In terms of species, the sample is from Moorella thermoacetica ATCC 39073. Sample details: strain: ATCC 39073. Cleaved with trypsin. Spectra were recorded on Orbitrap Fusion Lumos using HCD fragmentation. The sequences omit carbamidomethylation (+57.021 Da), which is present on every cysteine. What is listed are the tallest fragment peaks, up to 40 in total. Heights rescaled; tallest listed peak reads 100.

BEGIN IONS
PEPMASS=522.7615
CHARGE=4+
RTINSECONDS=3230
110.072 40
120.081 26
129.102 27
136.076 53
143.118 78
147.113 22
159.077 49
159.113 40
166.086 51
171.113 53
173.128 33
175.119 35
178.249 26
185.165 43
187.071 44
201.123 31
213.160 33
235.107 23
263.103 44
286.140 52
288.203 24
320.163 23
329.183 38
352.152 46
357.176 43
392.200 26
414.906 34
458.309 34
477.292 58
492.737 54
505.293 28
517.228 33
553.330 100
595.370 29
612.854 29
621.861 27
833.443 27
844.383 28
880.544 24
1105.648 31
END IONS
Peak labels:
* 110.07 = imm. H
* 175.12 = y1
* 492.74 = y9^2+
Match: ENSHLPVIVDPSHGTGSWR
Match probability: 0.60
Lower-ranked matches: nothing close
Observed mass: 2087.017 Da